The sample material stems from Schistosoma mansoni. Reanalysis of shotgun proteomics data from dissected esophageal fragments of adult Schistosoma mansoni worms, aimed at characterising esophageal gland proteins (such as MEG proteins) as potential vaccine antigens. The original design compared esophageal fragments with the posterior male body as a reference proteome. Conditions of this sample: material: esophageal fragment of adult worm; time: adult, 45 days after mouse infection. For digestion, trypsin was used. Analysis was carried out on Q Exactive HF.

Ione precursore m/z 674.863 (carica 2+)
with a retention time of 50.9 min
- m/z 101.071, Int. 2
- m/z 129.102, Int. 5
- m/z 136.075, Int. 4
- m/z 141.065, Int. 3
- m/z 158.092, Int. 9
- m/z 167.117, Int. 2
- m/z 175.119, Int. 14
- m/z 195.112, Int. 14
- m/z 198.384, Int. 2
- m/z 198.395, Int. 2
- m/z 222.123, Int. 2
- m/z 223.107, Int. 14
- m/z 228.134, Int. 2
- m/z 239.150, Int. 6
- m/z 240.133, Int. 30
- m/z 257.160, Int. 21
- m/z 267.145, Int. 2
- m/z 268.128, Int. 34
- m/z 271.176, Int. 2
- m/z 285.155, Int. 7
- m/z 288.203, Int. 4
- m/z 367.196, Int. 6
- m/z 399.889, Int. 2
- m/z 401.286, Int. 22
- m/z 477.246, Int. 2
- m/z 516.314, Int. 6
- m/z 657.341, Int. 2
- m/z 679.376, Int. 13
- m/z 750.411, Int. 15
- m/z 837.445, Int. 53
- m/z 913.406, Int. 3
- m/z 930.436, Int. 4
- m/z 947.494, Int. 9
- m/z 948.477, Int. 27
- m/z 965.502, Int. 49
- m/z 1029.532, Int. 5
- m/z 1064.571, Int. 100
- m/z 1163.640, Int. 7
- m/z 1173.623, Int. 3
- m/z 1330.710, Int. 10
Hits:
  (cam)-QVVQSAYDIIR	favoured
Measured neutral mass: 1347.711 Da
Fragment assignments:
mz,ion
101.071,imm(Q)
136.075,imm(Y)
158.092,a1
175.119,y1
228.134,internal-VQ
257.160,a2
267.145,b2-H2O
268.128,b2-NH3
271.176,y2-NH3
285.155,b2
288.203,y2
367.196,b3-NH3
401.286,y3
516.314,y4
679.376,y5
750.411,y6
837.445,y7
930.436,b8-H2O
947.494,y8-H2O
948.477,y8-NH3
965.502,y8
1064.571,y9
1163.640,y10